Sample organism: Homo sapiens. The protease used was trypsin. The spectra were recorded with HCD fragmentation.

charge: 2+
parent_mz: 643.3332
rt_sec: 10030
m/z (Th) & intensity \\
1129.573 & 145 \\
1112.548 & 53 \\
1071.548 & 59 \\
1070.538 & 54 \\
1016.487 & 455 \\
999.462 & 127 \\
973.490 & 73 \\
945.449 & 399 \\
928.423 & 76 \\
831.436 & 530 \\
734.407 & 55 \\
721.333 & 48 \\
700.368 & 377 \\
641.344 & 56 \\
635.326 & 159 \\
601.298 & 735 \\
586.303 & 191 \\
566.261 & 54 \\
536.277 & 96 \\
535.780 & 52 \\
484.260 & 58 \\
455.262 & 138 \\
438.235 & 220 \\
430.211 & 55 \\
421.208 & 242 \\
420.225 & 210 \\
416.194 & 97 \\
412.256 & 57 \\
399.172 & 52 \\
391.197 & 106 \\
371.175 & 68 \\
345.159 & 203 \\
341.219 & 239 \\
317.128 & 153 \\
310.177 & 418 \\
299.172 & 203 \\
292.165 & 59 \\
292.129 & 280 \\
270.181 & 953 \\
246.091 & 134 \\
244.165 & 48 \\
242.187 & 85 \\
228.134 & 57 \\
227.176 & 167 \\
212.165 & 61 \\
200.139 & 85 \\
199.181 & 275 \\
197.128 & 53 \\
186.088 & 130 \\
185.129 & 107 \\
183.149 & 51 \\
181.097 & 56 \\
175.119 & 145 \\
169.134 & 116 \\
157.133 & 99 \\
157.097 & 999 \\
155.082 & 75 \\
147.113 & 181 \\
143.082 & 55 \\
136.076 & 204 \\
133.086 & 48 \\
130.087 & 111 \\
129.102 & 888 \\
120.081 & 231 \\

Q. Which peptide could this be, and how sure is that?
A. [Carbamyl]-LLANMVYQYK (0.99)

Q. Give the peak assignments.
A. 147.113 y1, 310.177 y2, 438.235 y3, 601.298 y4, 700.368 y5, 945.449 y7, 1016.487 y8, 1129.573 y9, 157.097 b1, 270.181 b2, 341.219 b3, 455.262 b4, 586.303 b5, 130.087 y1-NH3, 292.165 y2-H2O, 420.225 y3-H2O, 421.208 y3-NH3, 928.423 y7-NH3, 999.462 y8-NH3, 1112.548 y9-NH3, 129.102 a1, 242.187 a2, 157.133 LA-CO internal, 185.129 LA internal, 186.088 AN internal, 246.091 NM internal, 292.129 YQ internal, 299.172 LAN internal, 317.128 ANM internal, 345.159 NMV internal, 391.197 VYQ internal, 416.194 ANMV internal, 430.211 LANM internal, 136.076 imm. Y

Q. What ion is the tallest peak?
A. The annotation at m/z 157.097 is b1, which stands for the first residue (L), charge 1+.

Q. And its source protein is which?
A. Proteasome subunit beta type-5 (PSMB5, P28074), residues 141 to 150.

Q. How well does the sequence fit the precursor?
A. The theoretical m/z is 643.3341, which gives an error of -1.4 ppm.

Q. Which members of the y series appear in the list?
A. y1, y2, y3, y4, y5, y7, y8 and y9.